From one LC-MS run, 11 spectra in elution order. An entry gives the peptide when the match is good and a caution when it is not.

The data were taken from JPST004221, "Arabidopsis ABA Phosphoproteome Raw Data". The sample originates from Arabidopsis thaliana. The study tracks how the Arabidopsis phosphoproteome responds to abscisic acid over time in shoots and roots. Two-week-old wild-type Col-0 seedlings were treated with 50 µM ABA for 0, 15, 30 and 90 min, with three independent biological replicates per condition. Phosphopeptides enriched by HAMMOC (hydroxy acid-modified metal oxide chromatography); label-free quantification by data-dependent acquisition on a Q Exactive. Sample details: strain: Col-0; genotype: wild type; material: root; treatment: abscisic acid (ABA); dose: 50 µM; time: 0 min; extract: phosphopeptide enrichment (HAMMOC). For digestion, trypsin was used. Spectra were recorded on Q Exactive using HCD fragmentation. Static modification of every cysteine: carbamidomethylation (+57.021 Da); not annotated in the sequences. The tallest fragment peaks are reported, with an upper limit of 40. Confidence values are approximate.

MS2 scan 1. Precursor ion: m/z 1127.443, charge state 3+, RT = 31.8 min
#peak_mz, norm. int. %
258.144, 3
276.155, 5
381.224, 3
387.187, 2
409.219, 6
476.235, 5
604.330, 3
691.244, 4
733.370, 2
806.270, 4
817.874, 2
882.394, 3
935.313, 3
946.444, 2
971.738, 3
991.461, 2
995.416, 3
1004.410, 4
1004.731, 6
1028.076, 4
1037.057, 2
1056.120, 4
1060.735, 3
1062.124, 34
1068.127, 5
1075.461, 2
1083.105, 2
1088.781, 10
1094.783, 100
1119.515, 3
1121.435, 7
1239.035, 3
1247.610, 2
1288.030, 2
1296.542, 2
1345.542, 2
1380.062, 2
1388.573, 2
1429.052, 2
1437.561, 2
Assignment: unknown

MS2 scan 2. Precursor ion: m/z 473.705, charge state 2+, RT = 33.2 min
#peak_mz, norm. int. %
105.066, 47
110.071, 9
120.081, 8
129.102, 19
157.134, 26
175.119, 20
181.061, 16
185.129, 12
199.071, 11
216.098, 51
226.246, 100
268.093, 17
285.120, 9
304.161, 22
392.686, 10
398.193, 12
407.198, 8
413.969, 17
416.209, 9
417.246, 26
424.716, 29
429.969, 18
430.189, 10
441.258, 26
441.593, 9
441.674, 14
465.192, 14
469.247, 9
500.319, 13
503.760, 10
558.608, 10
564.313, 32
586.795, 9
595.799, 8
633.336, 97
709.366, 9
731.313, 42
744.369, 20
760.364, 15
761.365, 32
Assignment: SQS(ph)FIER
Match probability: 0.98
Elemental formula: C37H60N11O16P | Calculated mass: 945.3957 Da | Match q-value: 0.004
Peaks accounted for: 175.119 y1 +R; 304.161 y2 +E; 417.246 y3 +I; 564.313 y4 +F; 731.313 y5 +S(ph); 430.189 y6²⁺ +Q; 216.098 b2 +SQ; 633.336 y5-H3PO4; 199.071 b2-NH3; 285.120 b3-H3PO4; 424.716 prec-H3PO4²⁺; 465.192 prec-NH3²⁺; 120.081 imm. F

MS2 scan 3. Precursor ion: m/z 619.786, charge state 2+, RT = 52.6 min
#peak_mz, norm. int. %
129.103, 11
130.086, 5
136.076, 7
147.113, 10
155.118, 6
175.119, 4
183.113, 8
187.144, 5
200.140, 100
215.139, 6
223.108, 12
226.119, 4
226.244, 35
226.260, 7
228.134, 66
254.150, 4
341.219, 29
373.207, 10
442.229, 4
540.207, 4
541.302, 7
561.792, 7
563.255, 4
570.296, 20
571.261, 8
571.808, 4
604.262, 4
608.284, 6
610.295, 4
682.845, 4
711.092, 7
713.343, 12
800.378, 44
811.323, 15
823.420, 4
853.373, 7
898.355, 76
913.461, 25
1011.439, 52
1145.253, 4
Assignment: NLISGDVS(ph)PEK
Match probability: 0.95
Elemental formula: C49H84N13O22P | Calculated mass: 1237.5591 Da | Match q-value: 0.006
Peaks accounted for: 147.113 y1 +K; 373.207 y3 +PE; 540.207 y4 +S(ph); 811.323 y7 +GDV; 898.355 y8 +S; 1011.439 y9 +I; 228.134 b2 +NL; 341.219 b3 +I; 129.103 y1-H2O; 130.086 y1-NH3; 442.229 y4-H3PO4; 541.302 y5-H3PO4; 713.343 y7-H3PO4; 800.378 y8-H3PO4; 913.461 y9-H3PO4; 200.140 a2

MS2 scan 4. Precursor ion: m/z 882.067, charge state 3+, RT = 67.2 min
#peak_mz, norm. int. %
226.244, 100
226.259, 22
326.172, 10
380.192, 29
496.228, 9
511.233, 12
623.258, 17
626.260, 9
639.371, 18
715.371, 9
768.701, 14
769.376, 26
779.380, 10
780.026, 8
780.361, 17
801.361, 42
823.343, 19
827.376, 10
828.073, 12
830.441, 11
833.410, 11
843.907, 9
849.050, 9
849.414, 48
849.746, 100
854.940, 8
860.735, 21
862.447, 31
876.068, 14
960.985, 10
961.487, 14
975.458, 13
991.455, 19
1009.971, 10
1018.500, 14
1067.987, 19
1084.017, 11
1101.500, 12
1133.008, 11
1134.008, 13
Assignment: no reliable match

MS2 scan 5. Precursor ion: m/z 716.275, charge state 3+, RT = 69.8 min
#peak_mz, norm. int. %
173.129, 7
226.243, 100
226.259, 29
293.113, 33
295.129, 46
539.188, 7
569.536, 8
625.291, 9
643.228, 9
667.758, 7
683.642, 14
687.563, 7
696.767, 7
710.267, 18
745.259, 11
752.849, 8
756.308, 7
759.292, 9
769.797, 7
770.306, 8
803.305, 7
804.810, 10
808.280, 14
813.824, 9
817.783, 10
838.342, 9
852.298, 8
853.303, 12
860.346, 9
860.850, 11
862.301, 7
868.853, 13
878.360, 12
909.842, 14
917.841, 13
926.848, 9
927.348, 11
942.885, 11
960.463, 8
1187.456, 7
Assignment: not identified

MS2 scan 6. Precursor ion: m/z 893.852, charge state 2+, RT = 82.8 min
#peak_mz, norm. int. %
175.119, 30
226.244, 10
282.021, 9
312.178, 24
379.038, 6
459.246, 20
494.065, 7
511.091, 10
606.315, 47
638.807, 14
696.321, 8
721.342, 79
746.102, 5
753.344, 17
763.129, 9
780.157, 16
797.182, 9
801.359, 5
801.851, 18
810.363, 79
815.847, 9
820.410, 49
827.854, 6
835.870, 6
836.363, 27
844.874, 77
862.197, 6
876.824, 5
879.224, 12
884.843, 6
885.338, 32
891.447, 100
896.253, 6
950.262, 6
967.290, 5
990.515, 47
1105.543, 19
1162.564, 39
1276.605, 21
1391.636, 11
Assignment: unidentified

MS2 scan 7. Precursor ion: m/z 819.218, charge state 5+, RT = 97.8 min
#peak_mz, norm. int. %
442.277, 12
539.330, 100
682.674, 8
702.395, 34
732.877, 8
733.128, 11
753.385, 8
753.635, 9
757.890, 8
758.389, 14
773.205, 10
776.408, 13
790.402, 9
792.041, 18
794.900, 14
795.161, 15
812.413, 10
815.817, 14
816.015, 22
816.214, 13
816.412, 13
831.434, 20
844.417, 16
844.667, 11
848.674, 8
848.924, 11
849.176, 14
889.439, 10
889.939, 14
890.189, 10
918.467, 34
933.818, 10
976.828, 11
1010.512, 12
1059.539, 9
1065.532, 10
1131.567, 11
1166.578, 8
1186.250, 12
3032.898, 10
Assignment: none found

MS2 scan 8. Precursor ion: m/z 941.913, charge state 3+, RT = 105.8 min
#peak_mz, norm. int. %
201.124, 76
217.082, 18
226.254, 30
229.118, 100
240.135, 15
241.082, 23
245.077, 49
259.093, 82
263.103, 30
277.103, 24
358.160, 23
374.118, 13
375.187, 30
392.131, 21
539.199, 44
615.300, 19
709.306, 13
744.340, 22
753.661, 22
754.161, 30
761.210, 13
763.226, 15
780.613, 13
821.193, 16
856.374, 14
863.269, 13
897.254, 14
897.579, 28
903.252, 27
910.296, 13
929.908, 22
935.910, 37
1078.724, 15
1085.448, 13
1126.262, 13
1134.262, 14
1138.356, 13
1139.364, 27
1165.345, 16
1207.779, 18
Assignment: unassigned

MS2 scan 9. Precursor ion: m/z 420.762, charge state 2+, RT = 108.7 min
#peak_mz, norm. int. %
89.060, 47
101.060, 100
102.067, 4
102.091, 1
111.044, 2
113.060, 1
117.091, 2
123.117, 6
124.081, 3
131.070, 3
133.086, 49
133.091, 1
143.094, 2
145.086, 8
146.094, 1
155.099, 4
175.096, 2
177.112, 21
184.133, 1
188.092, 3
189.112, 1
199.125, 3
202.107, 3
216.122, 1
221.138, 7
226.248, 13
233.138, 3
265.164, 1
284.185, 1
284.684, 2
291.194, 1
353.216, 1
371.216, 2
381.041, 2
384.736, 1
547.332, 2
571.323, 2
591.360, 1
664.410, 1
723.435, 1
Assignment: no reliable match

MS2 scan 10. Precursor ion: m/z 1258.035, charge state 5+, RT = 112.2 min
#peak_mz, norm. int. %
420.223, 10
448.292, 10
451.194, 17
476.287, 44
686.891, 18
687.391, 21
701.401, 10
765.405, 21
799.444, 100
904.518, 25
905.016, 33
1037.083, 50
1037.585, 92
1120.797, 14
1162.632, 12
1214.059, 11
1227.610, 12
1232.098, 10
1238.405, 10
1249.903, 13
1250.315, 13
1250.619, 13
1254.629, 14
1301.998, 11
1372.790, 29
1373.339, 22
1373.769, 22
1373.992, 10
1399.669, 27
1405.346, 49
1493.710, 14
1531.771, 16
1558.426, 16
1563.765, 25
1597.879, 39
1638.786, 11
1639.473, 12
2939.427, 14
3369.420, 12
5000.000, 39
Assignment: unassigned

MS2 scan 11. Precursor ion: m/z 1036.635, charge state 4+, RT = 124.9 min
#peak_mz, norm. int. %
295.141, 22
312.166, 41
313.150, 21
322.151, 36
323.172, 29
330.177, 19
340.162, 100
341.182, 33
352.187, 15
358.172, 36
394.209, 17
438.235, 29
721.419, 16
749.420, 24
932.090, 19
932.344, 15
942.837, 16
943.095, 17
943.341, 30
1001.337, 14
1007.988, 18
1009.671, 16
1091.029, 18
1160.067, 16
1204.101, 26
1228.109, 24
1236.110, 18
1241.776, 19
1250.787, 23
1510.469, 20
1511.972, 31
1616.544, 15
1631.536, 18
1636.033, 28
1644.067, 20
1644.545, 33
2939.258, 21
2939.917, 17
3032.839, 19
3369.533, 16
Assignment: unknown